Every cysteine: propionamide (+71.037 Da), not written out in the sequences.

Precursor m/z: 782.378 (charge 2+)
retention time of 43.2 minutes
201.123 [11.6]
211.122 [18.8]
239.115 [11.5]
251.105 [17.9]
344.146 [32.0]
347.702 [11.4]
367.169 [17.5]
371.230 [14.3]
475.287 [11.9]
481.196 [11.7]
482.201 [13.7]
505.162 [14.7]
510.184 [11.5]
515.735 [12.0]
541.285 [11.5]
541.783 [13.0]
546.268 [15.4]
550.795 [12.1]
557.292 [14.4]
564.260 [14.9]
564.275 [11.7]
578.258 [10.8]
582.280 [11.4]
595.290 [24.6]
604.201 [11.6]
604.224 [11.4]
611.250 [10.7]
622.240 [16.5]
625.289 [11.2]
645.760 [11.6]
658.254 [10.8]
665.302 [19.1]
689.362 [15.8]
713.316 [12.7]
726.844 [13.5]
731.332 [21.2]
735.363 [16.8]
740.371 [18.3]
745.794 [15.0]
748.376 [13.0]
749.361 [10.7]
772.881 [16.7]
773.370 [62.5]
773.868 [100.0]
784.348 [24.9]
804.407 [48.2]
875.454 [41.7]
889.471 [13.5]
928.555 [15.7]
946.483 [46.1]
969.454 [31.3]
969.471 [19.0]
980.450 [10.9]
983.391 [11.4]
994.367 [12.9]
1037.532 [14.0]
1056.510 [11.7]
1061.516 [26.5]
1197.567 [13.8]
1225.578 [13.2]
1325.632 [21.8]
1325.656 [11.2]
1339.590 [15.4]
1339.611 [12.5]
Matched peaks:
773.868	p-NH3++
773.370	p-H2O++
595.290	b5
1325.632	y12
969.471	y9
211.122	a2
367.169	b3
735.363	y7
1197.567	y11
482.201	b4
541.783	y10++
239.115	b2
578.258	b5-NH3
Suggested sequence: HTQDLSFLSSSADR, 60%

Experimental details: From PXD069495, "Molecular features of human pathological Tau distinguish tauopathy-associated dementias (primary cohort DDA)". Sample origin: Homo sapiens. Protein cleavage by trypsin. The mass spectrometer used for acquisition was timsTOF Pro.